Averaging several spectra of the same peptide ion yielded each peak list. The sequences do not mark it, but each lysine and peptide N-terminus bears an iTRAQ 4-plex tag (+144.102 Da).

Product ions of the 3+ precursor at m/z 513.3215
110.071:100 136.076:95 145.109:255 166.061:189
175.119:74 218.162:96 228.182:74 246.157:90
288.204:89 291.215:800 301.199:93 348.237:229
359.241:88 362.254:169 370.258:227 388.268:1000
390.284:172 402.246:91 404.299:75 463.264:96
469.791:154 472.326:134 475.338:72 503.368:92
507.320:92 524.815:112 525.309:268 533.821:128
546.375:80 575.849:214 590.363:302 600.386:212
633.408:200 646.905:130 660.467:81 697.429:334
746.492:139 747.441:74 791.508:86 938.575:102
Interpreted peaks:
145.109 whole tag
218.162 a1
246.157 b1
291.215 y1
359.241 b2
370.258 y2-H2O
388.268 y2
469.791 y5^2
472.326 b3
507.320 precursor-H2O^3
525.309 y6-NH3^2
533.821 y6^2
575.849 b7^2
590.363 y7^2
600.386 b4
646.905 y8^2
660.467 y3
791.508 y4
938.575 y5
Plausible peptides: {"TIIQFMKPK": "99%"}
Elemental formula: C64[13C]9H124N15[15N]3O15S; Share of listed intensity explained: 63%; Backbone bonds with an ion: 8 of 8; Stretches of unproven order: none

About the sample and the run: The sample was prepared from Plasmodium falciparum. The peptide ions were fragmented by HCD.